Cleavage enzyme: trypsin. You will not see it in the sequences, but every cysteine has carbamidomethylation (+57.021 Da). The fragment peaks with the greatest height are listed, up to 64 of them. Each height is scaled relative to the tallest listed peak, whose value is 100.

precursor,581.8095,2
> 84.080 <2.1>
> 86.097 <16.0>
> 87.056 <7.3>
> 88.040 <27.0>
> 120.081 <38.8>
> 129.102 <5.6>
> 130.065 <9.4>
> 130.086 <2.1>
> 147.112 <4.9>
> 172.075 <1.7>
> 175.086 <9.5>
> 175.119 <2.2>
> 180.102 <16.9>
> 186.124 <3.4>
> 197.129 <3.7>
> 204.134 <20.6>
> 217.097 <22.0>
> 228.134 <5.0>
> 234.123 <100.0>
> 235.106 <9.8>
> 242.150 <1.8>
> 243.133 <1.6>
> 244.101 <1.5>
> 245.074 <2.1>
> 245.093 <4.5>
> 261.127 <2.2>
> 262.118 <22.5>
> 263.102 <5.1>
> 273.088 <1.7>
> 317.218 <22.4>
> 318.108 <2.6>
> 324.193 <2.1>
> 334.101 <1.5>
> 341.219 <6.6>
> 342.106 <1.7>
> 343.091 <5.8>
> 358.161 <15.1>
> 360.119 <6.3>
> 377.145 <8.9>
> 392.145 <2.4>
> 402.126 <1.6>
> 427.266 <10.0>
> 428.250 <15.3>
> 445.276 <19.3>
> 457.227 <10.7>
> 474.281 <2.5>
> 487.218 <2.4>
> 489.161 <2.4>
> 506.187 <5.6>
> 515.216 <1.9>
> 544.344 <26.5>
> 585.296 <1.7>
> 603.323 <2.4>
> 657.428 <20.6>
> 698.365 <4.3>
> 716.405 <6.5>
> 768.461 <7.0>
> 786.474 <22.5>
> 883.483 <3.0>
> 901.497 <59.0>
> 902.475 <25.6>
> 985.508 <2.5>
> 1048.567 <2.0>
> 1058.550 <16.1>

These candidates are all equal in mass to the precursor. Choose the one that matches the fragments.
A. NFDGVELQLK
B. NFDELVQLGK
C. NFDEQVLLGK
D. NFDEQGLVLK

Candidate B: NFDELVQLGK. b and y ions matched: 6 for A, 12 for B, 10 for C and 8 for D.

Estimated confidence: secure
Fragment assignments: 147.112 = y1; 204.134 = y2; 317.218 = y3; 445.276 = y4; 544.344 = y5; 657.428 = y6; 786.474 = y7; 901.497 = y8; 1048.567 = y9; 262.118 = b2; 377.145 = b3; 506.187 = b4; 129.102 = y1-H2O; 130.086 = y1-NH3; 186.124 = y2-H2O; 427.266 = y4-H2O; 428.250 = y4-NH3; 768.461 = y7-H2O; 883.483 = y8-H2O; 245.093 = b2-NH3; 360.119 = b3-NH3; 489.161 = b4-NH3; 87.056 = a1; 234.123 = a2; 228.134 = internal VQ; 235.106 = internal FD-CO; 242.150 = internal QL; 243.133 = internal EL; 245.074 = internal DE; 263.102 = internal FD; 341.219 = internal LVQ; 358.161 = internal DEL; 392.145 = internal FDE; 457.227 = internal DELV; 84.080 = immonium K-NH3; 86.097 = immonium L/I; 88.040 = immonium D; 120.081 = immonium F